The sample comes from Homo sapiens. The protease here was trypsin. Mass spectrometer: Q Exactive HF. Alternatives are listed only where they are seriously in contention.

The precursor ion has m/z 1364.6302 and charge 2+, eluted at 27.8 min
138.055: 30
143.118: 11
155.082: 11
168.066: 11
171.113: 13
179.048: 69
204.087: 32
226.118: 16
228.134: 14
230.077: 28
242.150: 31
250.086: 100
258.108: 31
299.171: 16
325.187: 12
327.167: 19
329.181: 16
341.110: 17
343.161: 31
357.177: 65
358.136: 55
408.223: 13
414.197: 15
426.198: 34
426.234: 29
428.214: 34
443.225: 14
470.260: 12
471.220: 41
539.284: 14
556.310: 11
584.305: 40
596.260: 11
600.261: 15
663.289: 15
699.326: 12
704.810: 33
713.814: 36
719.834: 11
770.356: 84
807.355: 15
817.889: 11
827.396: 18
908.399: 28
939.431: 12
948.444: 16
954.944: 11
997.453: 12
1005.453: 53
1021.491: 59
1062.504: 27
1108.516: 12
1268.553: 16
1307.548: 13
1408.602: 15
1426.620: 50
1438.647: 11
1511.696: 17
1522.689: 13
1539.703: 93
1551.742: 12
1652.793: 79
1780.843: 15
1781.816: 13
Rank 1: TPGAVNAC(cam)HLSC(cam)SALLQDNIADAVAC(cam) (firm, 99%)
PTMs: carbamidomethylation on C8, carbamidomethylation on C12 and carbamidomethylation on C26
Elemental formula: C111H182N34O40S3
Calculated monoisotopic mass: 2727.2415 Da
Precursor mass error: +1.6 ppm
Intensity explained: 72%
Organism: Homo sapiens
Neutral mass: 2727.246 Da
Specificity: one end was not made by the enzyme
Order not shown by the fragments: T1-A4, N6-H9, S13-A14, I20-V24
Labelled peaks: {"250.086": "y2", "1539.703": "b15", "770.356": "b15(2+)", "1652.793": "b16", "179.048": "y1", "357.177": "int(LQD)", "1021.491": "b10", "358.136": "int(QDN)", "1005.453": "b19(2+)", "1426.620": "b14", "471.220": "int(LQDN)", "713.814": "b14(2+)", "704.810": "b14-H2O(2+)", "258.108": "int(ADA)", "343.161": "int(DNI)", "242.150": "int(LQ)", "426.234": "b5", "908.399": "b9", "230.077": "int(DN)", "327.167": "b4", "1268.553": "b12", "948.444": "b18(2+)", "226.118": "int(PGA)", "299.171": "a4", "1780.843": "b17", "414.197": "int(DNIA)", "1408.602": "b14-H2O", "228.134": "a3", "171.113": "a2", "408.223": "b5-H2O", "1522.689": "b15-NH3", "470.260": "int(LLQD)", "325.187": "int(PGAV)", "1108.516": "b11", "939.431": "b18-H2O(2+)", "817.889": "b16-H2O(2+)", "155.082": "int(PG)"}